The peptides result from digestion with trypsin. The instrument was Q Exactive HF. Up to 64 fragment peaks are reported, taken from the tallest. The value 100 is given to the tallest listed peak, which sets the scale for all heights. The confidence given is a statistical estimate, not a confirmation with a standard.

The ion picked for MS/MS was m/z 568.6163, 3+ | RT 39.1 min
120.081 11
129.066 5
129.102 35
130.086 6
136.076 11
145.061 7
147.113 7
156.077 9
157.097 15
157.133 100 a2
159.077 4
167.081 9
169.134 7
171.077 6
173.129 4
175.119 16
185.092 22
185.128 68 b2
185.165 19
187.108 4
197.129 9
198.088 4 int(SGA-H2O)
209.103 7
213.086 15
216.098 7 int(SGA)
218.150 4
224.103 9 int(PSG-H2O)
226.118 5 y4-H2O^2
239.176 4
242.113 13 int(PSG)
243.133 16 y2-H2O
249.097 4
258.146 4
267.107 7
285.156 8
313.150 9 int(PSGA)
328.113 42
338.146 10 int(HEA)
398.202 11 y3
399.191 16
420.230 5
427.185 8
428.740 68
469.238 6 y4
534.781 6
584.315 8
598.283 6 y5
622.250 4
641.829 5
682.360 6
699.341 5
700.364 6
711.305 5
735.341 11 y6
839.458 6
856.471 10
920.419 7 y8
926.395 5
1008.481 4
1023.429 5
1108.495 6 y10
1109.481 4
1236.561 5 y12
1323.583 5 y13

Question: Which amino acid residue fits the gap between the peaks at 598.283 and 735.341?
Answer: The residue matching the gap of 137.058 is histidine (H), residue mass 137.059.

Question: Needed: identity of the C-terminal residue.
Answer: Leucine or isoleucine (L/I)

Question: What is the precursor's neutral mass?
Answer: It comes to 1702.827 Da, via (m/z − 1.00728) × 3.

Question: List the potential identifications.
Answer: AIVPSGASTGQHEAHEL [0.99]

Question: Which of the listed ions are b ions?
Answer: b2.

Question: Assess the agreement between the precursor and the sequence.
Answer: Theory gives m/z 568.6164; the error is then -0.2 ppm.

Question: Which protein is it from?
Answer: Enolase (enoA, Q96X30, Aspergillus fumigatus), residues 33 to 49 (shared; other genes: 4).

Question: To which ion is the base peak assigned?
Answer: That's a2 at m/z 157.133, in other words the first 2 residues (AI), charge 1+, minus CO.